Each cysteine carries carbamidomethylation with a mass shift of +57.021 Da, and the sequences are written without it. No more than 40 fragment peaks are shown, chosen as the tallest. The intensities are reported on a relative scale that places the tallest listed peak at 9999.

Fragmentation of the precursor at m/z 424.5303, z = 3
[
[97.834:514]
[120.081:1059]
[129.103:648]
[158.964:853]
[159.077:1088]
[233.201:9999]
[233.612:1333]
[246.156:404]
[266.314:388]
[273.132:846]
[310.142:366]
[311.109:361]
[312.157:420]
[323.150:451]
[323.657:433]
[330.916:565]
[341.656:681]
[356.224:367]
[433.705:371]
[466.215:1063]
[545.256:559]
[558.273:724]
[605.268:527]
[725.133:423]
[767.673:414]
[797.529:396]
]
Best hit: RHGDFNPDEGK (60%)
Observed mass: 1270.569 Da
Annotation: y5 (545.26), y5++ (273.13), b4 (466.22), b4++ (233.61), y1-H2O (129.10), immonium F (120.08)

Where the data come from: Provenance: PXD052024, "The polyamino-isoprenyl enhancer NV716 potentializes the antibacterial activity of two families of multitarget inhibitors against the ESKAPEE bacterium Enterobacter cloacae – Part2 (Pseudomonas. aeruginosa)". Organism of origin: Pseudomonas aeruginosa BWHPSA046. Sample conditions: strain: PAO1; material: total cell lysate; extract: streptavidin enrichment of desthiobiotin-clicked proteins. The enzyme used for digestion was trypsin. The instrument was Q Exactive Plus. These are deconvoluted peaks, so an ion of higher charge, the precursor included, can appear at its 1+ m/z.